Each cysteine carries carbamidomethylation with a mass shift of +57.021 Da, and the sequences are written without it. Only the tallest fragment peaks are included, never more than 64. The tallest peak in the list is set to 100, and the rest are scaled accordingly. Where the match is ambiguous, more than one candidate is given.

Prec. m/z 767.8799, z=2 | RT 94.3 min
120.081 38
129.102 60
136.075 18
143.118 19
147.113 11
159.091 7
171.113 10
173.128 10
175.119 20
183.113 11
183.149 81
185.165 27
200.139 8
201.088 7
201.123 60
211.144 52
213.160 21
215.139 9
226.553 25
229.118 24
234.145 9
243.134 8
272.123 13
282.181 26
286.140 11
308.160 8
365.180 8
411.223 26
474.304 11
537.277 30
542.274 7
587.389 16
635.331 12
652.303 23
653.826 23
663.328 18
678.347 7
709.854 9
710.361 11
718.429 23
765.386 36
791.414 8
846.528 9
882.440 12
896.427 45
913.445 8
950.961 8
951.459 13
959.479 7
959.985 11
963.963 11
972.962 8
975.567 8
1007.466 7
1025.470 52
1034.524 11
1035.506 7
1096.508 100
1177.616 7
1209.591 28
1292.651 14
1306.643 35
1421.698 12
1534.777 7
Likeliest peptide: EVPLAEMLDFQSR
How sure: near certain, 99%
Alternative assignments: nothing close
PTMs: none; Monoisotopic mass: 1533.7497 Da; Cleavages seen: 9 of 12; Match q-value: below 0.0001; Protein match: Elongation factor G (Ferpe_0029, H9U9J8); Neutral mass: 1533.745 Da; Residues the ladder does not order: E1-V2, F10-S12
Assignments:
1096.508 y9+
183.149 internal PL-CO
201.123 a2+
1025.470 y8+
211.144 internal PL
896.427 y7+
120.081 Imm-F
765.386 y6+
1306.643 y11+
537.277 y4+
1209.591 y10+
282.181 internal PLA
411.223 internal PLAE
229.118 b2+
653.826 y11++
652.303 y5+
175.119 y1+
308.160 b3-H2O+
201.088 internal AE
1007.466 y8-H2O+

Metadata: The material is from Fervidobacterium pennivorans DSM 9078. The sample: strain: DSM 9078; genome: CP003260. enzyme=trypsin. Instrument: Orbitrap Exploris 480.